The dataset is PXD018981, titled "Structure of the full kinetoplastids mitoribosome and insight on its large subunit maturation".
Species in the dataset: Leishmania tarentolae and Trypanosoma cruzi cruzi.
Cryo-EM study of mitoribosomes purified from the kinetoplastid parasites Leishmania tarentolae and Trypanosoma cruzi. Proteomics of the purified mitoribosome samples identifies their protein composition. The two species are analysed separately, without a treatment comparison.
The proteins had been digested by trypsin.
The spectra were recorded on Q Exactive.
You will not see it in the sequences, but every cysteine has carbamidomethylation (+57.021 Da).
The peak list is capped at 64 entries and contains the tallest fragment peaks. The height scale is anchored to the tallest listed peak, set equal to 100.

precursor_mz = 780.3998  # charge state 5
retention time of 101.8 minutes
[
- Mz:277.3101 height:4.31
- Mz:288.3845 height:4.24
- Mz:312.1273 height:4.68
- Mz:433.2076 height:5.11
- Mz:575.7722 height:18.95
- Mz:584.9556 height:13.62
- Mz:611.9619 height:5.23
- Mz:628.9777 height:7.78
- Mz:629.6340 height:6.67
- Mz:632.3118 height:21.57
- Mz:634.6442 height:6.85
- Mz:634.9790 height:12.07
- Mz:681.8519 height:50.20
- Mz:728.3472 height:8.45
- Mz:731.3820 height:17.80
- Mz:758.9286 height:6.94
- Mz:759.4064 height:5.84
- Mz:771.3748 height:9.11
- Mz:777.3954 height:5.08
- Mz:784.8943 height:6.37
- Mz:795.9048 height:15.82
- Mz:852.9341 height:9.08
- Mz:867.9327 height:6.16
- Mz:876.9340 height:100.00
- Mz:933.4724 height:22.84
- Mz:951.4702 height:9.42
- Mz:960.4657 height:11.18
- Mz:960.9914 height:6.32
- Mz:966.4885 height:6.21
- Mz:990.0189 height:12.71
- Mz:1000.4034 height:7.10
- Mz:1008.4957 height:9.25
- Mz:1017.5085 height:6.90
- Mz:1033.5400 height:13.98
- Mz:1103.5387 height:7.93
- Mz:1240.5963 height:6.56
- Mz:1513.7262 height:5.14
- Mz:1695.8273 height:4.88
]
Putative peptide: RYAAEHHVADIVVENQSLLPSTQVHHSTSTSGSALR (prob. 90%)
Modified residues: none; Chemical formula: C166H265N53O56; Matched intensity: 80%; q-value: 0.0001; Order not fixed by the main ion series: R1-H6, V8-D10, P20-S21, T22-V24, S27-R36
Peak labels:
- 966.4885: y10
- 1103.5387: y11
- 1240.5963: y12
- 784.8943: y15²⁺
- 876.9340: y17²⁺
- 584.9556: y17³⁺
- 933.4724: y18²⁺
- 990.0189: y19²⁺
- 1033.5400: y20²⁺
- 728.3472: b6
- 433.2076: b7²⁺
- 575.7722: b10²⁺
- 632.3118: b11²⁺
- 681.8519: b12²⁺
- 731.3820: b13²⁺
- 795.9048: b14²⁺
- 852.9341: b15²⁺
- 960.4657: b17²⁺
- 777.3954: b21³⁺
- 867.9327: y17-H2O²⁺
- 1017.5085: b9-H2O
- 951.4702: b17-H2O²⁺
- 1008.4957: b18-NH3²⁺